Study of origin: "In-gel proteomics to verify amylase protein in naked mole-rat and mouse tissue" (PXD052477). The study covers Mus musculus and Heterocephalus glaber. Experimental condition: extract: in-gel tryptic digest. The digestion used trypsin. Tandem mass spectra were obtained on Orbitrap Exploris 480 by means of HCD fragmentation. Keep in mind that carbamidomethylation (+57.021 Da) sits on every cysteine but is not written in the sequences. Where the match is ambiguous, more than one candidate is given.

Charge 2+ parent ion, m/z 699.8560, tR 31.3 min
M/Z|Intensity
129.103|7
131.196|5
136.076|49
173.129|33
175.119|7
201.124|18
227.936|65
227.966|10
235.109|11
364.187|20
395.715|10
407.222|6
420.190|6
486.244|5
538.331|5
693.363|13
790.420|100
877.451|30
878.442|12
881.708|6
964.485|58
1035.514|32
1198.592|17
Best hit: SLYASSPGGAYVAR
Chance of being right: 0.99
Molecular formula: C62H95N17O20; Intensity explained: 76%; Source protein: Vimentin (Vim, E3VX82); Position in protein: 51-64; Neutral mass: 1397.697 Da
Labelled peaks:
136.08  immonium Y
173.13  a2
175.12  y1
201.12  b2
235.11  int YA
364.19  b3
395.72  y8^2
693.36  y7
790.42  y8
877.45  y9
964.49  y10
1035.51  y11
1198.59  y12